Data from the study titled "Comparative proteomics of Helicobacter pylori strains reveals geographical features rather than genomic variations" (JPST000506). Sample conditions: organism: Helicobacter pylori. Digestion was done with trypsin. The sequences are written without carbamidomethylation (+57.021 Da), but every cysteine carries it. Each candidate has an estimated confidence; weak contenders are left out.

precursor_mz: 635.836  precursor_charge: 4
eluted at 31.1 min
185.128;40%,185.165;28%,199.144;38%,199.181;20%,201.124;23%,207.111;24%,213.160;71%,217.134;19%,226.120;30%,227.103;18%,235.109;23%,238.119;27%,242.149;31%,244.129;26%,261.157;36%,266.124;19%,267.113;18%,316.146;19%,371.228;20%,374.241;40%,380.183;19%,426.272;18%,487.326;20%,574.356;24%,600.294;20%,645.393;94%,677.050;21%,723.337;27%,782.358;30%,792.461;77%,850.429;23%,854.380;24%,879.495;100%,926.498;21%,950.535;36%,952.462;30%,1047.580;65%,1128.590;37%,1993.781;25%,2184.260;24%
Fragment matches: y2 at 261.157 | y3 at 374.241 | y4 at 487.326 | y5 at 574.356 | y6 at 645.393 | y7 at 792.461 | y8 at 879.495 | y9 at 950.535 | y10 at 1047.580 | b2 at 266.124 | y2-NH3 at 244.129 | b5-NH3 at 600.294 | internal-IS at 201.124 | internal-FS-CO at 207.111 | internal-AGP at 226.120 | internal-FS at 235.109 | internal-QI at 242.149
Possible identities: {"HQITHTISVGGFSAGPASFASLLNK": "very likely, 90%"}
Formula: C114H178N32O34
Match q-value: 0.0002
Precursor neutral mass: 2539.315 Da